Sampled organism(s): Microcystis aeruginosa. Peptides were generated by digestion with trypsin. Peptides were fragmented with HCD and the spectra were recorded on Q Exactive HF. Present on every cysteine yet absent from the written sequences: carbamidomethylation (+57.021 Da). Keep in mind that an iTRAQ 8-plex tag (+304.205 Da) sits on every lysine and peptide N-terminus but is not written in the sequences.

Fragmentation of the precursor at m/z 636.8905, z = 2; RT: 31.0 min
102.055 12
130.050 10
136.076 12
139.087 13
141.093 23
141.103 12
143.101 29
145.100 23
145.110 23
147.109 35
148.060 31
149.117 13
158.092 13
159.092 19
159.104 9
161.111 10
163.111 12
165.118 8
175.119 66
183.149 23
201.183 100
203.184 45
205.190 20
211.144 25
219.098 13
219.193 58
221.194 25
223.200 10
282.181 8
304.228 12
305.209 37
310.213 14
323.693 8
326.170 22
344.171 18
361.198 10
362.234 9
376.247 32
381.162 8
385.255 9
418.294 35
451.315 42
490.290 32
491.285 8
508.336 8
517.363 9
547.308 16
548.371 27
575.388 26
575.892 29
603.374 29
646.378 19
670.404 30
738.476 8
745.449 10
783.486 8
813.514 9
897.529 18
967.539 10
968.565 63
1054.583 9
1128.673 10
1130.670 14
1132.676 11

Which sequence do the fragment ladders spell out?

Given a precursor m/z of 636.8905 and a charge of 2+, the neutral mass equals 1271.766 Da.

y series from the C-terminal end, starting value H2O + H+ (19.018):
y1 175.119: +156.101 = R
y2 361.198: +186.079 = W
y(n) 670.404: +309.206 = a gap, not read here
y(n) 783.486: +113.082 = L/I
y(n) 897.529: +114.043 = N
MH+ - last y ion: 375.24 = A with the terminal +304.21

b series read N-terminus first; origin at a proton (1.007):
b1 376.247: +375.240 = A with the terminal +304.21
b2 490.290: +114.043 = N
b3 603.374: +113.084 = L/I
b5 813.514: +210.140 = a gap that fits L/I + P (order open)
Remainder from the last b ion to MH+ minus water: 441.25 = a gap, not read here

The complement of y 361.198 lies 99.07 from b 813.514: V

From these steps alone: ANL[210.140 Da]VWR. Read L as L or I.

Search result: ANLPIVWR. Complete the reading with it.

The gap of 210.140 is PI, calculated 210.137.
Calculated mass 1271.766 Da; observed 1271.766 Da.

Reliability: confident, 99%
Peaks accounted for: 175.119 [y1+ +R], 361.198 [y2+ +W], 670.404 [y5+ +PIV], 783.486 [y6+ +L], 897.529 [y7+ +N], 376.247 [b1+ +A], 490.290 [b2+ +N], 603.374 [b3+ +L], 813.514 [b5+ +PI], 158.092 [y1-NH3+], 344.171 [y2-NH3+], 575.388 [a3+], 310.213 [PIV internal], 159.092 [immonium W]